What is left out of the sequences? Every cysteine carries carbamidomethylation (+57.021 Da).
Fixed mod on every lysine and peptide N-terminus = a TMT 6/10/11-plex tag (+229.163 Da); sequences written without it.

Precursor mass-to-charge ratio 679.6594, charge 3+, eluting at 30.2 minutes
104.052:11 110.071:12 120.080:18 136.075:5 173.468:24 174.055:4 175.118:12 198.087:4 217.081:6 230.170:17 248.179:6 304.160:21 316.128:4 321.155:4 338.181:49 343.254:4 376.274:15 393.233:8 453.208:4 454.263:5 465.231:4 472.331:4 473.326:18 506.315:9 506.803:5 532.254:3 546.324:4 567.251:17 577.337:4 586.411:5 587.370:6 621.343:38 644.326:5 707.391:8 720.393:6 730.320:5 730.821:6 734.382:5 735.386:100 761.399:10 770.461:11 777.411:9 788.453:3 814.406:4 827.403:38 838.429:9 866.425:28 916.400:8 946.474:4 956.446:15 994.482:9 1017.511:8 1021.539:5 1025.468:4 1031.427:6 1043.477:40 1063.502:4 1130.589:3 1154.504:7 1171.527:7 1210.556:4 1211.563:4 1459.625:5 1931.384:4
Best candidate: YLDNMQSEFLNDYR
Certainty: 0.99
Modifications: only the fixed ones | Theoretical neutral mass: 2035.9512 Da | Precursor error: +2.5 ppm | Backbone bonds with an ion: 12 of 13 | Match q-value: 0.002 | Precursor neutral mass: 2035.956 Da | Order not fixed by the main ion series: F9-L10
Explained peaks:
104.052 11 Imm-M
110.071 12 unassigned
120.080 18 Imm-F
136.075 5 Imm-Y
173.468 24 unassigned
174.055 4 unassigned
175.118 12 y1
198.087 4 unassigned
217.081 6 SE internal
230.170 17 tag ion
248.179 6 unassigned
304.160 21 unassigned
316.128 4 unassigned
321.155 4 y2-NH3
338.181 49 y2
343.254 4 unassigned
376.274 15 unassigned
393.233 8 b1
453.208 4 y3
454.263 5 unassigned
465.231 4 unassigned
472.331 4 unassigned
473.326 18 unassigned
506.315 9 b2
506.803 5 unassigned
532.254 3 unassigned
546.324 4 unassigned
567.251 17 y4
577.337 4 unassigned
586.411 5 unassigned
587.370 6 unassigned
621.343 38 b3
644.326 5 unassigned
707.391 8 a4
720.393 6 unassigned
730.320 5 unassigned
730.821 6 unassigned
734.382 5 unassigned
735.386 100 b4
761.399 10 unassigned
770.461 11 unassigned
777.411 9 unassigned
788.453 3 unassigned
814.406 4 unassigned
827.403 38 y6
838.429 9 a5
866.425 28 b5
916.400 8 unassigned
946.474 4 unassigned
956.446 15 y7
994.482 9 b6
1017.511 8 unassigned
1021.539 5 unassigned
1025.468 4 y8-H2O
1031.427 6 unassigned
1043.477 40 y8
1063.502 4 b7-H2O
1130.589 3 unassigned
1154.504 7 y9-NH3
1171.527 7 y9
1210.556 4 b8
1211.563 4 b8 13C
1459.625 5 unassigned
1931.384 4 unassigned

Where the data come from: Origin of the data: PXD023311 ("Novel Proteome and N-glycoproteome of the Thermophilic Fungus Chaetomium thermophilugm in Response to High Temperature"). Sample organism: Thermochaetoides thermophila. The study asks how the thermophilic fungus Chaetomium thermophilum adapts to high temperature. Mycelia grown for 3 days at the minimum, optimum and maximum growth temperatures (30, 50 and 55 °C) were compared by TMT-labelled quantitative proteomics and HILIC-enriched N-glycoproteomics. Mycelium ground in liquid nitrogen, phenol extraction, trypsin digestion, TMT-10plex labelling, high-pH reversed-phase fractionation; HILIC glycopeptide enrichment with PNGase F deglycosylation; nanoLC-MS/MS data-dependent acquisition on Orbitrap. Sample details: strain: CGMCC 3.17990; material: mycelium; medium: CCM medium; time: 3 days growth; temperature: 30, 50 and 55 °C mixed in one TMT set; fraction: 14. The peptides result from digestion with trypsin. Precursors were fragmented using HCD; instrument: Q Exactive Plus.